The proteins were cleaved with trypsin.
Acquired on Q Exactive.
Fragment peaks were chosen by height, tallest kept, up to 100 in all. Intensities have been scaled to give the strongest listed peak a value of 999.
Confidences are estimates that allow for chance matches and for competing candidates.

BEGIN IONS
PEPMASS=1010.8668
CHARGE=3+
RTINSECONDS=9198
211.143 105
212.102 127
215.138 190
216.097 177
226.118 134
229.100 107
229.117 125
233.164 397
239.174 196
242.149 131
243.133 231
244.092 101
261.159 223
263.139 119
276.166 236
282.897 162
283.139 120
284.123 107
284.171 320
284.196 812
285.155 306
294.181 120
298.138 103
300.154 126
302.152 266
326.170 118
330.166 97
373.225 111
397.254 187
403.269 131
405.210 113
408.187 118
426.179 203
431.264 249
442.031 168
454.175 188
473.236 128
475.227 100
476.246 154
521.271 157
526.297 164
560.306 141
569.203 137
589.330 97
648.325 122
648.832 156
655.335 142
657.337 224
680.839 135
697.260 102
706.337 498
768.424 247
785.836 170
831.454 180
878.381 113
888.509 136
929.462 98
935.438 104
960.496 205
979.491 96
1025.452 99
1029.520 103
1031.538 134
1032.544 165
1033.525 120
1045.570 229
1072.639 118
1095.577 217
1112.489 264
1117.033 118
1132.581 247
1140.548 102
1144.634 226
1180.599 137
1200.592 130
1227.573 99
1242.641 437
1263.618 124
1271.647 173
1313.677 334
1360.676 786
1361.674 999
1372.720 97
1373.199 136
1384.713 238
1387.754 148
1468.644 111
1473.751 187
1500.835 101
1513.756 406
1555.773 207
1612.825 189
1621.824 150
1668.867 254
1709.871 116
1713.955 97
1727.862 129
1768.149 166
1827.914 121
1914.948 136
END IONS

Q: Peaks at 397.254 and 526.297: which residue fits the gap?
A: The interval measures 129.043 and matches glutamate (E), residue mass 129.043.

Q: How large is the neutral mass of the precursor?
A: 3029.579 Da = 3 × (m/z − 1.00728).

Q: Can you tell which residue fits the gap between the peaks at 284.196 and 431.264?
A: The spacing of 147.068 matches phenylalanine (F), whose residue mass is 147.068.

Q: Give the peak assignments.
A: 284.17 (y2), 284.20 (b3), 300.15 (int. VEA), 397.25 (y3), 403.27 (a4), 431.26 (b4), 475.23 (int. FNNV), 526.30 (y4), 648.83 (y11-NH3^2), 655.34 (y5), 657.34 (y11^2), 768.42 (y6), 1095.58 (y9), 1242.64 (y10), 1313.68 (y11), 1384.71 (y12), 1513.76 (y13), 1612.83 (y14), 1827.91 (y16), 1914.95 (y17)

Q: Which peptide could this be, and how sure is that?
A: GLLFLETSALASTNVEAAFNNVLEEIHK 0.99

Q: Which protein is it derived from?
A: Ras-related protein Rab-25 (RAB25, A0A671W2J7), residues 146 to 173.

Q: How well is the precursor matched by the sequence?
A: The mass error is +2.5 ppm, as the calculated m/z is 1010.8643.

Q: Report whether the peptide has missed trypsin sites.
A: No.